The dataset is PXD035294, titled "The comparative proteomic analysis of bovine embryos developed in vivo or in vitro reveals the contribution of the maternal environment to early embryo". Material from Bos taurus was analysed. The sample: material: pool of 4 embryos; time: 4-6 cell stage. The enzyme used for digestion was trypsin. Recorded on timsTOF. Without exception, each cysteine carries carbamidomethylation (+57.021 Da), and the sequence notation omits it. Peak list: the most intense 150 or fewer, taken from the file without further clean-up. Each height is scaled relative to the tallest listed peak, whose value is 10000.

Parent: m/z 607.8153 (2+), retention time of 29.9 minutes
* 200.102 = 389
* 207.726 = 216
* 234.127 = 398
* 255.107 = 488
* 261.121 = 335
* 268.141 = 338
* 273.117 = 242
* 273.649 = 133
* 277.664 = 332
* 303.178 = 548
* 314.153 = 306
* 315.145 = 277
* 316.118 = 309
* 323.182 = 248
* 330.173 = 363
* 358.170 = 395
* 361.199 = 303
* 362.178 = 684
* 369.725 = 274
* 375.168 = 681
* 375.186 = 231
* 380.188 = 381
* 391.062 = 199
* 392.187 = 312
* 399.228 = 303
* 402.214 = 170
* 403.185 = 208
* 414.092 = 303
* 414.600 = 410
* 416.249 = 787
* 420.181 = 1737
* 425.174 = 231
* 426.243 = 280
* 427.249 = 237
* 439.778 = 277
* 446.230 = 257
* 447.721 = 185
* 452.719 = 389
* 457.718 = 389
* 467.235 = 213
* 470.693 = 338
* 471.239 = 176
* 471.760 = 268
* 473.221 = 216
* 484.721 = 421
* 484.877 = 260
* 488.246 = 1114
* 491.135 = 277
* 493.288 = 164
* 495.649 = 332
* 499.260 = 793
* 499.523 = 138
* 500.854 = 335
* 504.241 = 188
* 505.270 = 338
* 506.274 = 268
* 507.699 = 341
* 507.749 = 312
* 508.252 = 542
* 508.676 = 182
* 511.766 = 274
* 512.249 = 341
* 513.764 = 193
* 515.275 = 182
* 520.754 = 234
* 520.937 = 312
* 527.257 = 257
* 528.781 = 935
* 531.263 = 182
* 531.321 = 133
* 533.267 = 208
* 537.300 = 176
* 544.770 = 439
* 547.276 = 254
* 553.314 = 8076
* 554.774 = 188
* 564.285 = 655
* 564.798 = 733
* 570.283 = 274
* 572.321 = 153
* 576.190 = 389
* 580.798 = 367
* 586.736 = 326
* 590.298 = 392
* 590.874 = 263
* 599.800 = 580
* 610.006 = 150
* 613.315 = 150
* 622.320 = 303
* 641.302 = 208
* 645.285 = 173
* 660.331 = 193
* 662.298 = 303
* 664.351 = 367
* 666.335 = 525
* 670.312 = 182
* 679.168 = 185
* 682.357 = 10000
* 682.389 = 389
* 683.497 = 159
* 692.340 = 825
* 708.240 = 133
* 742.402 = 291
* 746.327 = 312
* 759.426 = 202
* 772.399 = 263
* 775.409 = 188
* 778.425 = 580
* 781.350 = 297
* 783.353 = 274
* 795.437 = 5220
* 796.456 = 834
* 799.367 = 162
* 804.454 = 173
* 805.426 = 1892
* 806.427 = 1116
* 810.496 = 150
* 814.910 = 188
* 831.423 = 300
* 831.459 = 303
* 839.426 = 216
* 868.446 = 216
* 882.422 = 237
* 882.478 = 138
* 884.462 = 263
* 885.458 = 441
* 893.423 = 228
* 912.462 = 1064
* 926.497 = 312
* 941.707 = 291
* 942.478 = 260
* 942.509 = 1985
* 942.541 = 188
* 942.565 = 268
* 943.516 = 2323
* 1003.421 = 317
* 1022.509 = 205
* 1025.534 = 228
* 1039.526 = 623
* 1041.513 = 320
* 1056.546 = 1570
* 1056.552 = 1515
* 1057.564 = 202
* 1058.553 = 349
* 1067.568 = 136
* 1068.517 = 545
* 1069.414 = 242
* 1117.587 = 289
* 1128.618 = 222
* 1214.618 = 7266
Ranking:
#1 SANFIEHLQR (prob. 99%)
Precursor error: -3.6 ppm; Matched intensity: 55%; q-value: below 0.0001; Measured neutral mass: 1213.616 Da; Order not shown by the fragments: S1-A2
Ions assigned:
y2 +QR 303.178
y4 +HL 553.314
y5 +E 682.357
y6 +I 795.437
y7 +F 942.509
y7^2 471.760
y8 +N 1056.552
y8^2 528.781
b3 +SAN 273.117
b4 +F 420.181
b5 +I 533.267
b6 +E 662.298
b7 +H 799.367
b8 +L 912.462
b9^2 +Q 520.754
y3-NH3 399.228
y5-H2O 664.351
y6-NH3 778.425
y8-NH3 1039.526
b3-H2O 255.107
b6-NH3 645.285
b7-H2O 781.350
b8-H2O^2 447.721
b9-H2O 1022.509
b9-H2O^2 511.766
b9-NH3^2 512.249
a4 392.187
a5 505.270
a8 884.462
prec 1214.618
int IEH-H2O 362.178
int IEH 380.188
int NFIE 504.241
int FIEH 527.257
y7 isotope 943.516
y8 isotope 1057.564